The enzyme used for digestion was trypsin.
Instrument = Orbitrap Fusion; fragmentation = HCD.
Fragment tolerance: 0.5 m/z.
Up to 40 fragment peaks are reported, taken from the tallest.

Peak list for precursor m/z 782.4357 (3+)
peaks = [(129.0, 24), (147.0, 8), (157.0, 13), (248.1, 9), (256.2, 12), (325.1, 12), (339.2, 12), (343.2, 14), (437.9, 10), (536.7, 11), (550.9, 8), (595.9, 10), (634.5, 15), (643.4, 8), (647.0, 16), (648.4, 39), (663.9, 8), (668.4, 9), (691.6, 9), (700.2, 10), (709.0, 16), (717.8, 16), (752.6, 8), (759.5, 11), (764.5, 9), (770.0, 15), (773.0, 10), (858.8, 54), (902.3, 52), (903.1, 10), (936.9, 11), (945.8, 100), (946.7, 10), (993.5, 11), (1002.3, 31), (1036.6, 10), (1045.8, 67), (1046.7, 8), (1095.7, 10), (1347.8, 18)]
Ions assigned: y(1) +K = 147.0, y(2) +T = 248.1, y(14) 2+ = 709.0, y(17) 2+ +EVA = 858.8, y(18) 2+ +S = 902.3, y(19) 2+ +S = 945.8, y(20) 2+ +L = 1002.3, y(20) 3+ = 668.4, y(21) 2+ +S = 1045.8, b(2) +GV = 157.0, b(3) +V = 256.2, b(4) +S = 343.2, b(8) = 759.5, y(13)-H2O 2+ = 643.4, y(21)-H2O 2+ = 1036.6, b(4)-H2O = 325.1, a(2) or y(1)-H2O = 129.0
Likeliest peptide: GVVSLSSEVAISDAQKATAVAITK
Probability: 0.99
Molecular formula: C101H177N27O36
Monoisotopic mass: 2344.2850 Da
Precursor error: +0.1 ppm
Intensity explained: 61%
Bond coverage: 10 of 23
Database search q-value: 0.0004